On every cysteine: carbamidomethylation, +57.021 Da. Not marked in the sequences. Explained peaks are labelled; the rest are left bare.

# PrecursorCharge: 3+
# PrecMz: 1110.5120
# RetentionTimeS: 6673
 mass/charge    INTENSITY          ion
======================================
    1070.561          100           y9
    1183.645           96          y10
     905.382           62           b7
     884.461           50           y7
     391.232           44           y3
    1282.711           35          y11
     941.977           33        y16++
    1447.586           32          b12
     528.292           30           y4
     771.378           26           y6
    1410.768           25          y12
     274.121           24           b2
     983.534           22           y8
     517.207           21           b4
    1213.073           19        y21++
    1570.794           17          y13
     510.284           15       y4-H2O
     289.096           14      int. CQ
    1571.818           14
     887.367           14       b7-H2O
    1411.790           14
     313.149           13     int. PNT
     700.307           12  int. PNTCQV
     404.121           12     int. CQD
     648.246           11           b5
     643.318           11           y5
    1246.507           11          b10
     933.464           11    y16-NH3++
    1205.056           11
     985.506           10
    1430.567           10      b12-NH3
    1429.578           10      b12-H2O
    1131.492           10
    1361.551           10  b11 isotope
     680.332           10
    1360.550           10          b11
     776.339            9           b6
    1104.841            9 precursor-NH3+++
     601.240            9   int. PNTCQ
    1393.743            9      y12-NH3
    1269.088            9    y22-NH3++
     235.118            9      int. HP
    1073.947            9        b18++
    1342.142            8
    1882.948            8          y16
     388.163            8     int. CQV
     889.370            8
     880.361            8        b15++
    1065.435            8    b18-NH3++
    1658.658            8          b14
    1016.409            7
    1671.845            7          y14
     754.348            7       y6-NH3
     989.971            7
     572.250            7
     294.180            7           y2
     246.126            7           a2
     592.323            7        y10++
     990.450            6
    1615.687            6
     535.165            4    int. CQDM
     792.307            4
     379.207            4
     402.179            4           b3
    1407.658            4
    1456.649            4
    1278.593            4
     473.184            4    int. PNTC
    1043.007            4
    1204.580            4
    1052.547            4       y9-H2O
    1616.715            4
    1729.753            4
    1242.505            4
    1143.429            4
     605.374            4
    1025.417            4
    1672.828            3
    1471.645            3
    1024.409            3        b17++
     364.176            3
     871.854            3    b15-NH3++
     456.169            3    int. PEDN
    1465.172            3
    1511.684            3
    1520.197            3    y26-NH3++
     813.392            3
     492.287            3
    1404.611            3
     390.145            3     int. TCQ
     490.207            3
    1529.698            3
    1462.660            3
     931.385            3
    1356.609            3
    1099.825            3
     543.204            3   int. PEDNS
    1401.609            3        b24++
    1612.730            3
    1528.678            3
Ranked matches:
1. ICQDMKEPEDNSPNTCQVISVIQDHPFK (prob. 99%)
Chemical formula: C140H221N39O49S3; Calculated mass: 3328.5162 Da; Error: -0.6 ppm; Matched intensity: 82%; Source protein: Hemogen (HEMGN, Q9BXL5); Observed mass: 3328.514 Da

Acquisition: The sample material stems from Homo sapiens. enzyme=trypsin. Fragmentation type: HCD.